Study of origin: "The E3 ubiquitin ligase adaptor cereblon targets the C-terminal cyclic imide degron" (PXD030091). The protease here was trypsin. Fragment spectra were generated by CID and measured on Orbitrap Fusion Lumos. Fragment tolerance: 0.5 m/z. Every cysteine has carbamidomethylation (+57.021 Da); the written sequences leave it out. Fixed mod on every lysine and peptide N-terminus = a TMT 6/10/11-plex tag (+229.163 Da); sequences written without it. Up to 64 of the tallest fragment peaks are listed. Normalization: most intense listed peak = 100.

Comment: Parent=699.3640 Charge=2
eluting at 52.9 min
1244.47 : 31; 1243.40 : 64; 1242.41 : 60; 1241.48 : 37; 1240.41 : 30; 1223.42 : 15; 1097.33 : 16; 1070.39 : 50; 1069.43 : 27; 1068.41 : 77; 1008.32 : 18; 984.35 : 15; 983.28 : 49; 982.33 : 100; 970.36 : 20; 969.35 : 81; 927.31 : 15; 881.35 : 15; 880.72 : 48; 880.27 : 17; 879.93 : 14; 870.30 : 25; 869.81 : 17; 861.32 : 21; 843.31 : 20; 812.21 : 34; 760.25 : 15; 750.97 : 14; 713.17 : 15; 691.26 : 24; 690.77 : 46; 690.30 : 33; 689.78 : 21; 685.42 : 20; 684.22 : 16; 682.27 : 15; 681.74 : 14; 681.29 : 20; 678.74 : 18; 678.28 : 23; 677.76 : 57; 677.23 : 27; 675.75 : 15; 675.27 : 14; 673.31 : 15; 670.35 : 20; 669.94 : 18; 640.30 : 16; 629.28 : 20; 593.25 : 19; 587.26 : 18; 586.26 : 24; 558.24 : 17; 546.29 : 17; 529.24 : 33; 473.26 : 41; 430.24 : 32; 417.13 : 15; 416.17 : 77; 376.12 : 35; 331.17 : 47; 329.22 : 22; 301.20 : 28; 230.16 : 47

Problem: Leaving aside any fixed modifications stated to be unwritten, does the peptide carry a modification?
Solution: Negative.

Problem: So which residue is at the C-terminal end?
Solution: R (arginine).

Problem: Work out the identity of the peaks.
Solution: [(812.21, "y7"), (982.33, "y9 +GI"), (1097.33, "y10 +D"), (301.20, "b1 +A"), (416.17, "b2 +D"), (473.26, "b3 +G"), (586.26, "b4 +I"), (673.31, "b5 +S"), (760.25, "b6 +S"), (861.32, "b7 +T"), (1008.32, "b8 +F"), (1223.42, "b10 +SQ"), (843.31, "b7-H2O"), (558.24, "a4"), (690.30, "precursor-H2O^2"), (417.13, "b2 isotope"), (983.28, "y9 isotope")]

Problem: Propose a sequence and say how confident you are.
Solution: {"ADGISSTFSQR": 0.99}

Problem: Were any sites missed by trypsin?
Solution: No.